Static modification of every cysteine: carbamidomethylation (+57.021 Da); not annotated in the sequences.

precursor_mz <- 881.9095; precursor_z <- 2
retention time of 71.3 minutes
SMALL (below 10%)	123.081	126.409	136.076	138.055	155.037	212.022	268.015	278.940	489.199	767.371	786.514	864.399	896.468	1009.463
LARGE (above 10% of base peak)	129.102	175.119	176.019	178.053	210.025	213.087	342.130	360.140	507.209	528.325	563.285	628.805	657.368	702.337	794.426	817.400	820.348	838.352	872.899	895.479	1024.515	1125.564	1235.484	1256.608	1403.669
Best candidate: ETEFMTETHEPGKAR - 99%
Modifications: none
Formula: C74H115N21O27S
Precursor error: +3.0 ppm
Bonds covered: 9 of 14
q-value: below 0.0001
Organism: Arabidopsis thaliana
Precursor neutral mass: 1761.804 Da
Stretches of unproven order: E1-E3, P11-A14
Assignments: y1 (175.119) | b2-H2O (213.087) | b3-H2O (342.130) | b3 (360.140) | b4-H2O (489.199) | b4 (507.209) | y5 (528.325) | y10^2 (563.285) | y11^2 (628.805) | y6 (657.368) | y12^2 (702.337) | y7 (794.426) | parent-H2O^2 (872.899) | y8 (895.479) | y9 (1024.515) | y10 (1125.564) | b10 (1235.484) | y11 (1256.608) | y12 (1403.669)

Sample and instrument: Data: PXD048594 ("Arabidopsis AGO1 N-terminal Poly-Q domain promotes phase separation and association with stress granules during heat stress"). The sample material stems from Arabidopsis thaliana. The sample: material: seedlings, GFP immunoprecipitate. Peptides were generated by digestion with trypsin. The instrument in this experiment was Q Exactive Plus.